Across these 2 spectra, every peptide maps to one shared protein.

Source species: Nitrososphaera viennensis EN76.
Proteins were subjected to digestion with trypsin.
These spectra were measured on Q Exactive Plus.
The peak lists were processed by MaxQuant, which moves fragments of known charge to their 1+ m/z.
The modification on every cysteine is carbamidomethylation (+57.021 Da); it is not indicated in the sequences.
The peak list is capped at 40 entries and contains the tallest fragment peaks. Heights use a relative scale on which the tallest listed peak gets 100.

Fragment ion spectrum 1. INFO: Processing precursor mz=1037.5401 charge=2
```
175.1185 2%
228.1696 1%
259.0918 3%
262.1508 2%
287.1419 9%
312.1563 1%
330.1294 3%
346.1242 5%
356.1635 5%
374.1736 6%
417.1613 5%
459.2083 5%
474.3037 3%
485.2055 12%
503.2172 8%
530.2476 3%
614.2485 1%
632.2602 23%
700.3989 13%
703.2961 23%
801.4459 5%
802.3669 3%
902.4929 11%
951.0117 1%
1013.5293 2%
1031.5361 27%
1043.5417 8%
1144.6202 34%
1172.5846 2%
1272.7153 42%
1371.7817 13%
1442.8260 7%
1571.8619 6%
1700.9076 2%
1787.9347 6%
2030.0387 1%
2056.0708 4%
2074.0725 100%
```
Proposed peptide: [Acetyl]-MLSEEAVKIETTPELVSR
Estimated confidence: almost certain, 99%
Next best: none
Annotated peaks: 175.1185: y1, 228.1696: int. VK, 259.0918: int. EE, 262.1508: y2, 287.1419: b2, 330.1294: int. EEA, 346.1242: int. SEE, 356.1635: b3-H2O, 374.1736: b3, 417.1613: int. SEEA, 459.2083: int. LSEE, 474.3037: y4, 485.2055: b4-H2O, 503.2172: b4, 614.2485: b5-H2O, 632.2602: b5, 700.3989: y6, 703.2961: b6, 801.4459: y7, 802.3669: b7, 902.4929: y8, 951.0117: y17^2, 1013.5293: y9-H2O, 1031.5361: y9, 1043.5417: b9, 1144.6202: y10, 1172.5846: b10, 1272.7153: y11, 1371.7817: y12, 1442.8260: y13, 1571.8619: y14, 1700.9076: y15, 1787.9347: y16, 2074.0725: precursor

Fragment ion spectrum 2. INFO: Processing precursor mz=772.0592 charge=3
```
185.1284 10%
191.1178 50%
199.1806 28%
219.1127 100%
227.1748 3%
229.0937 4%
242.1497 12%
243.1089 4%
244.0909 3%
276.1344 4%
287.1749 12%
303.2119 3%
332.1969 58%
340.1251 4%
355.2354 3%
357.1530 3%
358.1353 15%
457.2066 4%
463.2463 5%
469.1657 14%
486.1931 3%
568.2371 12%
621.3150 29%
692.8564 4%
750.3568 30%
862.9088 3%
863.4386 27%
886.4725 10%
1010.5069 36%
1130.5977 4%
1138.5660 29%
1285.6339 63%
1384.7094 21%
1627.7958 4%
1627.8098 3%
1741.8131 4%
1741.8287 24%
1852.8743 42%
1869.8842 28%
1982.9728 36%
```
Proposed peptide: FAIIQNNEVFQFLESACRK
Estimated confidence: almost certain, 99%
Next best: none
Annotated peaks: 185.1284: int. AI, 191.1178: a2, 199.1806: int. II-CO, 219.1127: b2, 227.1748: int. II, 229.0937: int. NN, 242.1497: int. IQ, 243.1089: int. QN, 244.0909: int. NE, 276.1344: int. FQ, 303.2119: y2, 332.1969: b3, 340.1251: int. NNE-H2O, 355.2354: int. IIQ, 357.1530: int. QNN, 358.1353: int. NNE, 457.2066: int. NNEV, 463.2463: y3, 486.1931: int. QNNE, 621.3150: y5, 692.8564: y11^2, 750.3568: y6, 862.9088: y14-NH3^2, 863.4386: y7, 1010.5069: y8, 1138.5660: y9, 1285.6339: y10, 1384.7094: y11, 1627.7958: y13, 1741.8287: y14, 1852.8743: y15-NH3, 1869.8842: y15, 1982.9728: y16

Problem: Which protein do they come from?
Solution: Aconitate hydratase (aco, A0A060HP07).

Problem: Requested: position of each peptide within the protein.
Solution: MLSEEAVKIETTPELVSR (1-18), FAIIQNNEVFQFLESACRK (118-136).

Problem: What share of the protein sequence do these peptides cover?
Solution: 5% (37 of 761 residues).